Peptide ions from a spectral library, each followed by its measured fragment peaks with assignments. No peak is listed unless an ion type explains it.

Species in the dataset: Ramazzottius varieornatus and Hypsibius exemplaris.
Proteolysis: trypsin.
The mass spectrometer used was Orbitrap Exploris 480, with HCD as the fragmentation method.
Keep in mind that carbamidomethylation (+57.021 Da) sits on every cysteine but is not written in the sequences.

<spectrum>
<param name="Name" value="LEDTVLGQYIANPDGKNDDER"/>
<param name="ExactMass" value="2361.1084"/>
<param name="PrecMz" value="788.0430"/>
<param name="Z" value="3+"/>
<mz_array>186.089 215.139 243.133 298.142 299.172 304.161 316.152 349.151 358.163 441.204 459.211 523.236 753.852 833.374 846.385 902.920 1045.461 1060.478 1159.498 1213.508 1230.544 1343.612</mz_array>
<intensity_array>0.18 0.83 0.62 0.18 0.15 0.73 0.21 0.25 0.34 0.19 0.23 0.23 0.22 0.30 0.78 0.67 1.00 0.27 0.32 0.20 0.65 0.26</intensity_array>
<ann>"int GQ" "a2" "b2" "int DTV-H2O" "int LGQ" "y2" "int DTV" "int GQY" "b3" "b4-H2O" "b4" "y9^2" "y13^2" "y7" "y15^2" "y16^2" "y9" "y19^2" "y10" "y11-NH3" "y11" "y12"</ann>
</spectrum>
Confidence in the match: 99%